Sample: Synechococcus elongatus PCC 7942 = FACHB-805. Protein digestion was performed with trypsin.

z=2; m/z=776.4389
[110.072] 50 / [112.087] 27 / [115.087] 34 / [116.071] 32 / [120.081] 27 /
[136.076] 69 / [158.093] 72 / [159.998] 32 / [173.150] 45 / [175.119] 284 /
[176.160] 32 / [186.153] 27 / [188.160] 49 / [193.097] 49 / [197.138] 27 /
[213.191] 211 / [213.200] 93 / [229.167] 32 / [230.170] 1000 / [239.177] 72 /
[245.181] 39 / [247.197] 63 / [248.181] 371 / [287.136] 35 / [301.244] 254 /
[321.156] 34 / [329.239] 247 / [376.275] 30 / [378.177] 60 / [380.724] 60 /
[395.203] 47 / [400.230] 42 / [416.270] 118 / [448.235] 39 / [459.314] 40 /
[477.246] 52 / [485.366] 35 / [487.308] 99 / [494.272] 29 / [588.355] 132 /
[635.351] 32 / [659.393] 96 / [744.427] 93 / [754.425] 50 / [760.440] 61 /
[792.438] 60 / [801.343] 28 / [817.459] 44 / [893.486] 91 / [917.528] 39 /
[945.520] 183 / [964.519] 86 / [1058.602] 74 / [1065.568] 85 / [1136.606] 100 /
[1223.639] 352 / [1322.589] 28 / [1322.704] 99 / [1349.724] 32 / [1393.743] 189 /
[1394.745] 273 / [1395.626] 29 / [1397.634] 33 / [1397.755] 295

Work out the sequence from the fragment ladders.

The uncharged mass of the precursor at m/z 776.4389 (2+) is 1550.863 Da.

y ladder, read from the C-terminal end, beginning with water plus a proton (19.018):
y1 175.119: +156.101 = R
y3 395.203: +220.084 = perhaps G + Y (order unknown)
y4 494.272: +99.069 = V
y ion 792.438: +298.166 = a gap, not read here
y ion 893.486: +101.048 = T
y ion 964.519: +71.033 = A
y ion 1065.568: +101.049 = T
y ion 1136.606: +71.038 = A
y ion 1223.639: +87.033 = S
Gap between the last y ion and the whole peptide (MH+): 328.23 = V with the terminal +229.16

The b-ion series, read from the N-terminus, with a start of 1.007 (one proton):
b1 329.239: +328.232 = V with the terminal +229.16
b2 416.270: +87.031 = S
b3 487.308: +71.038 = A
b4 588.355: +101.047 = T
b5 659.393: +71.038 = A
b6 760.440: +101.047 = T
b7 817.459: +57.019 = G
b8 945.520: +128.061 = Q
b9 1058.602: +113.082 = L/I

Partial sequence: [TMT6plex]-VSATATGQLV(220.084 Da)R. L stands for leucine or isoleucine, which have the same mass.

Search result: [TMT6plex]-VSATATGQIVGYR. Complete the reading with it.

220.084 Da is GY, whose residues add up to 220.085.
Total: 1550.862 Da calculated, 1550.863 Da from the precursor.

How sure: high
Annotation: 112.087: imm(R-NH3); 136.076: imm(Y); 158.093: y1-NH3; 175.119: y1; 230.170: cleaved tag; 287.136: internal TGQ; 301.244: a1; 321.156: y2-NH3; 329.239: b1; 378.177: y3-NH3; 395.203: y3; 416.270: b2; 459.314: a3; 477.246: y4-NH3; 487.308: b3; 494.272: y4; 588.355: b4; 659.393: b5; 760.440: b6; 792.438: y7; 817.459: b7; 893.486: y8; 917.528: a8; 945.520: b8; 964.519: y9; 1058.602: b9; 1065.568: y10; 1136.606: y11; 1223.639: y12